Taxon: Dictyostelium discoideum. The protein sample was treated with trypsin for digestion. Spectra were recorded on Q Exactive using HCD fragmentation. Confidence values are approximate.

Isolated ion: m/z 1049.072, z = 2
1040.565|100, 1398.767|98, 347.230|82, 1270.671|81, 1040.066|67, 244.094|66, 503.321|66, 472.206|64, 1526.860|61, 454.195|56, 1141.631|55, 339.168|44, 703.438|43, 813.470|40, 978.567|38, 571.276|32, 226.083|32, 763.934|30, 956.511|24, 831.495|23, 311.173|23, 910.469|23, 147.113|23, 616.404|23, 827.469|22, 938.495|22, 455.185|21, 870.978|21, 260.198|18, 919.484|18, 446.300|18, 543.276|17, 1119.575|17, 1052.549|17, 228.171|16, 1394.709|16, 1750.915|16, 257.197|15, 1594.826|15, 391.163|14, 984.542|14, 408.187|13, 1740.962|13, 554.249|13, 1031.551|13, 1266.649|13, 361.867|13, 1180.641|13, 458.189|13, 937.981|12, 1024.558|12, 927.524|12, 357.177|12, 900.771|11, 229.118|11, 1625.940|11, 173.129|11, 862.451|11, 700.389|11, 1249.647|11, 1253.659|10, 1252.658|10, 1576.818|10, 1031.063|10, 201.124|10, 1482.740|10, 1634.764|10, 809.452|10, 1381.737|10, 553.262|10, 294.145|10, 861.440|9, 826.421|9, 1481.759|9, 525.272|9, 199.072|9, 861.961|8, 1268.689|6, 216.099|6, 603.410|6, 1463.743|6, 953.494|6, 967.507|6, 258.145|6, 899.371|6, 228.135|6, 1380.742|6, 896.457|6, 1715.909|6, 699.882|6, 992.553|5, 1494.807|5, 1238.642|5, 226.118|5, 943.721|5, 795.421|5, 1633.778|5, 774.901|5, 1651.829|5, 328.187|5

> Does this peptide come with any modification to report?
Negative.

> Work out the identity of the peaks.
y1 +K = 147.113 | y2 +I = 260.198 | y3 +S = 347.230 | y4 +V = 446.300 | y5 +G = 503.321 | y6 +L = 616.404 | y7 +S = 703.438 | y8 +Q = 831.495 | y9 +F = 978.567 | y10 +Y = 1141.631 | y11 +E = 1270.671 | y12 +K = 1398.767 | y12²⁺ = 699.882 | y13 +K = 1526.860 | y13²⁺ = 763.934 | y14 +V = 1625.940 | y14²⁺ = 813.470 | y15 +D = 1740.962 | y15²⁺ = 870.978 | y16²⁺ +L = 927.524 | y17²⁺ +N = 984.542 | b2 +EN = 244.094 | b3 +L = 357.177 | b4 +D = 472.206 | b5 +V = 571.276 | b7 +KK = 827.469 | b8 +E = 956.511 | b9 +Y = 1119.575 | b10 +F = 1266.649 | b11 +Q = 1394.709 | b13 +SL = 1594.826 | b14 +G = 1651.829 | b14²⁺ = 826.421 | b15 +V = 1750.915 | b16²⁺ +S = 919.484 | y11-H2O = 1252.658 | y11-NH3 = 1253.659 | y12-H2O = 1380.742 | y12-NH3 = 1381.737 | b2-H2O = 226.083 | b3-H2O = 339.168 | b4-H2O = 454.195 | b4-NH3 = 455.185 | b5-H2O = 553.262 | b5-NH3 = 554.249 | b7-H2O = 809.452 | b8-H2O = 938.495 | b12-H2O = 1463.743 | b13-H2O = 1576.818 | b16-H2O²⁺ = 910.469 | b17-NH3²⁺ = 967.507 | a2 = 216.099 | a5 = 543.276 | a10 = 1238.642 | p-H2O²⁺ = 1040.066 | p-NH3²⁺ = 1040.565 | int SL-CO = 173.129 | int SL = 201.124 | int NL = 228.135 | int VK = 228.171 | int LD = 229.118 | int KK = 257.197 | int KE = 258.145 | int LDV = 328.187

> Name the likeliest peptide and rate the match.
ENLDVKKEYFQSLGVSIK - confident, 99%

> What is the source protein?
PH domain-containing protein DDB_G0275795 (DDB_G0275795, Q1ZXL0), residues 749 to 766.

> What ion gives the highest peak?
m/z 1040.565 corresponds to p-NH3²⁺, i.e. the whole peptide after loss of ammonia.

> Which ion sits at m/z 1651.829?
The peak at m/z 1651.829 is b14: the first 14 residues (ENLDVKKEYFQSLG), charge 1+.

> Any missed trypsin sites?
Yes, 2; the enzyme did not cut after K6 and K7.